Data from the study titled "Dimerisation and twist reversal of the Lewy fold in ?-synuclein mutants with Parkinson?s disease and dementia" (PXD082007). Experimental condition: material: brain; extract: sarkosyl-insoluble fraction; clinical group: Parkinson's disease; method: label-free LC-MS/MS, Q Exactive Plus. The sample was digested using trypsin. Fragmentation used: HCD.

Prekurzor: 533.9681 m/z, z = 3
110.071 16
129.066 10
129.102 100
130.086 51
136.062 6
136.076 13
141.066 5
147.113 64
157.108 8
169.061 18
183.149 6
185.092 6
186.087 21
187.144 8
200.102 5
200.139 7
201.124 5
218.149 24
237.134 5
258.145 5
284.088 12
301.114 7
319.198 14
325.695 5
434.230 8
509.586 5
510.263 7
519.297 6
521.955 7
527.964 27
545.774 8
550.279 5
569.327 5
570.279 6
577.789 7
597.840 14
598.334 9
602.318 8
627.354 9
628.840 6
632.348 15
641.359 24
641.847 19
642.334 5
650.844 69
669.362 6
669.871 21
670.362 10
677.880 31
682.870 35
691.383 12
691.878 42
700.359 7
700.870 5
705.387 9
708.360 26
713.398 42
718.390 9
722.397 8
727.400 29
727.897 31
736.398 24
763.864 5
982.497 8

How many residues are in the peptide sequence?
The peptide has 15 residues.

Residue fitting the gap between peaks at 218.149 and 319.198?
The two peaks differ by 101.049; this matches threonine (T), residue mass 101.048.

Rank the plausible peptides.
RHLSRTISVSGSTAK
Reliability: 0.99

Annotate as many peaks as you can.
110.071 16 imm H
129.066 10 ?
129.102 100 y1-H2O
130.086 51 y1-NH3
136.062 6 ?
136.076 13 ?
141.066 5 ?
147.113 64 y1
157.108 8 ?
169.061 18 ?
183.149 6 ?
185.092 6 ?
186.087 21 ?
187.144 8 ?
200.102 5 ?
200.139 7 y2-H2O
201.124 5 y2-NH3
218.149 24 y2
237.134 5 ?
258.145 5 ?
284.088 12 ?
301.114 7 ?
319.198 14 y3
325.695 5 b5++
434.230 8 ?
509.586 5 ?
510.263 7 ?
519.297 6 ?
521.955 7 ?
527.964 27 prec-H2O+++
545.774 8 ?
550.279 5 y6
569.327 5 b10++
570.279 6 ?
577.789 7 ?
597.840 14 b11++
598.334 9 ?
602.318 8 ?
627.354 9 ?
628.840 6 ?
632.348 15 b12-H2O++
641.359 24 b12++
641.847 19 ?
642.334 5 ?
650.844 69 ?
669.362 6 ?
669.871 21 ?
670.362 10 ?
677.880 31 ?
682.870 35 b13-H2O++
691.383 12 ?
691.878 42 b13++
700.359 7 ?
700.870 5 ?
705.387 9 ?
708.360 26 ?
713.398 42 y14-H2O++
718.390 9 b14-H2O++
722.397 8 y14++
727.400 29 b14++
727.897 31 b14++ isotope
736.398 24 ?
763.864 5 ?
982.497 8 ?